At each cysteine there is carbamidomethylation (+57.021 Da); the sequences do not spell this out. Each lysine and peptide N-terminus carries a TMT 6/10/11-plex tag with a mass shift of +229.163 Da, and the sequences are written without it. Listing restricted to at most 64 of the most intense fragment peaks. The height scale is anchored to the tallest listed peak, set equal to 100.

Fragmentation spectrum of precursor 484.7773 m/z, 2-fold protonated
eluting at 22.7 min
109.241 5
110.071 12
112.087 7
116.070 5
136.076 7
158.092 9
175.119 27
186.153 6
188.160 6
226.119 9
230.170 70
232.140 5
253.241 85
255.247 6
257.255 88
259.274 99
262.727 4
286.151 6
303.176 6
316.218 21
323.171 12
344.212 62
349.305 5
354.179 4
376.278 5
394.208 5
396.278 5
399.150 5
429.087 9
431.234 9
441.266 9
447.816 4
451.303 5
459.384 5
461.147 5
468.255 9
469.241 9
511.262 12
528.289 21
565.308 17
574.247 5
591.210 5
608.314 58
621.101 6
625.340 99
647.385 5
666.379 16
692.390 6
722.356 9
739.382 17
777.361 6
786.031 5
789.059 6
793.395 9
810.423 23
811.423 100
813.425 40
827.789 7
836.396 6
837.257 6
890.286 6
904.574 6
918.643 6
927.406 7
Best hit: NPPQAGR (firm, 99%)
Modifications: only the fixed ones
Chemical formula: C38[13C]4H70N13[15N]O12
Error: -0.2 ppm
Matched intensity: 40%
Bonds covered: 6 of 6
Protein: Polyadenylate-binding protein (MGAL_10B050146, A0A8B6FFL0)
Residues: 925-931
Precursor neutral mass: 967.540 Da
Residues whose order the peaks leave open: none
Explained peaks:
  625.340 y6
  230.170 tag ion
  344.212 b1
  608.314 y6-NH3
  175.119 y1
  316.218 a1
  528.289 y5
  666.379 b4
  323.171 internal PPQ
  511.262 y5-NH3
  158.092 y1-NH3
  441.266 b2
  431.234 y4
  112.087 imm R-NH3
  286.151 y3-NH3
  303.176 y3
  232.140 y2
  394.208 internal PPQA
  354.179 internal PQAG

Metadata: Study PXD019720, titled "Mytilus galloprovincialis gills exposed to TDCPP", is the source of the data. Source species: Mytilus galloprovincialis. Enzymatic digestion was performed using trypsin. What were the spectra measured on? LTQ Orbitrap Elite.